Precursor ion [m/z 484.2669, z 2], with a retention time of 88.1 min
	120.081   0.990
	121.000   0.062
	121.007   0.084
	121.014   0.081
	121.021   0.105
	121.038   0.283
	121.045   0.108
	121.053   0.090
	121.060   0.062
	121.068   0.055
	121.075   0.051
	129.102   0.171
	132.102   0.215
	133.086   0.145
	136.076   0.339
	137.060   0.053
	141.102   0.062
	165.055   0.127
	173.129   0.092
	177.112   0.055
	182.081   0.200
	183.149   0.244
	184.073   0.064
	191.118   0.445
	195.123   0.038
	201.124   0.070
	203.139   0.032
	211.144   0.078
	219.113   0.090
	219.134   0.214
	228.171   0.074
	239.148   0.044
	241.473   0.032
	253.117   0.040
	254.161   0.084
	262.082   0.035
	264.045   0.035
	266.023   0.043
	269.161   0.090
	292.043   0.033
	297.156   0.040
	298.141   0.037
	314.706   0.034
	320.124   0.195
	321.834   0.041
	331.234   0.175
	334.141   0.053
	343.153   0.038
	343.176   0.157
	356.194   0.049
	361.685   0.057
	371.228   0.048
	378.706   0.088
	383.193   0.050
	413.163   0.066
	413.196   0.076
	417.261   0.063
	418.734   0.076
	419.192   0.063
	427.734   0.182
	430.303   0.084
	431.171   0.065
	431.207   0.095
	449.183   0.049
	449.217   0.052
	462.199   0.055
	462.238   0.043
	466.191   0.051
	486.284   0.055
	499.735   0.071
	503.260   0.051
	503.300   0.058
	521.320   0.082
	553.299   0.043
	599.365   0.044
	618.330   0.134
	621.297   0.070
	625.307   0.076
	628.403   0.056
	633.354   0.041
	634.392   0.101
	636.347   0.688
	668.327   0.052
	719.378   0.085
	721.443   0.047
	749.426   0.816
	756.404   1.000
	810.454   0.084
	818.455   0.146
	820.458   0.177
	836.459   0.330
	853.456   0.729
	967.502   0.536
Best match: FADGFVKAL
Confidence in the match: 0.99
Modified residues: none; Error: +1.8 ppm; From protein: Transcription factor JunB (JUNB, P17275); Location: 135-143; Protein's organism: Homo sapiens; Precursor neutral mass: 966.519 Da
Matched peaks:
ion	m/z
immonium F	120.08
y1+	132.10
a2+	191.12
y2+	203.14
b2+	219.11
int(DGF)	320.12
y3+	331.23
b3+	334.14
int(DGFV)	419.19
y4+	430.30
y6+	634.39
y7+	749.43
y8+	820.46

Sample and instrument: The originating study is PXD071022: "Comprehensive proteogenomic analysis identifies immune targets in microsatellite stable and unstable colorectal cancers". Material from Homo sapiens was analysed. Note that the peptides were measured with no protease digestion. Recorded on Orbitrap Ascend.